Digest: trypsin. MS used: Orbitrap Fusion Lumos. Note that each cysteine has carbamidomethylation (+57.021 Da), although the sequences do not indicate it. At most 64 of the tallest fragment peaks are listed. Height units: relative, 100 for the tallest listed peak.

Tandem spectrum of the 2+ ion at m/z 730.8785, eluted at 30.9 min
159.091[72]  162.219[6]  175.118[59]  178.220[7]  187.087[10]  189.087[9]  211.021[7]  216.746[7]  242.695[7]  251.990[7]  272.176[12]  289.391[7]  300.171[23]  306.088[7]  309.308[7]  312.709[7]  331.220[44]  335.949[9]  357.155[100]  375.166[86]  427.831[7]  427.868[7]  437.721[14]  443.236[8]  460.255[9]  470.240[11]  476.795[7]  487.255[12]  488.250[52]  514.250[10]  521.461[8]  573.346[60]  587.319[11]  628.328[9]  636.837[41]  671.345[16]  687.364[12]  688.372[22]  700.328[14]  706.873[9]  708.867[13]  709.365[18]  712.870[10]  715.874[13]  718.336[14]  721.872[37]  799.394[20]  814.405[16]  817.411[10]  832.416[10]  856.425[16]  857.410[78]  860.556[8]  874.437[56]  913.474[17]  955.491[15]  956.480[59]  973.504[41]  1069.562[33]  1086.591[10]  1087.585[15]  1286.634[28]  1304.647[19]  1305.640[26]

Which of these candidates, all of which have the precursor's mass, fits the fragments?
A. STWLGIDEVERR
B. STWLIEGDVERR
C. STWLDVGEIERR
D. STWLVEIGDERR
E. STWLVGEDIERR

E
Matches among the b and y ions: 13 for A, 12 for B, 13 for C, 15 for D and 17 for E.

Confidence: 0.99
Marked peaks: 175.118 [y1], 331.220 [y2], 573.346 [y4], 688.372 [y5], 817.411 [y6], 874.437 [y7], 437.721 [y7++], 973.504 [y8], 487.255 [y8++], 1086.591 [y9], 636.837 [y10++], 687.364 [y11++], 189.087 [b2], 375.166 [b3], 488.250 [b4], 587.319 [b5], 1286.634 [b11], 443.236 [y3-NH3], 671.345 [y5-NH3], 856.425 [y7-H2O], 857.410 [y7-NH3], 955.491 [y8-H2O], 956.480 [y8-NH3], 1069.562 [y9-NH3], 628.328 [y10-NH3++], 357.155 [b3-H2O], 470.240 [b4-H2O], 460.255 [a4], 721.872 [precursor-H2O++], 272.176 [int. WL-CO], 300.171 [int. WL], 159.091 [imm W]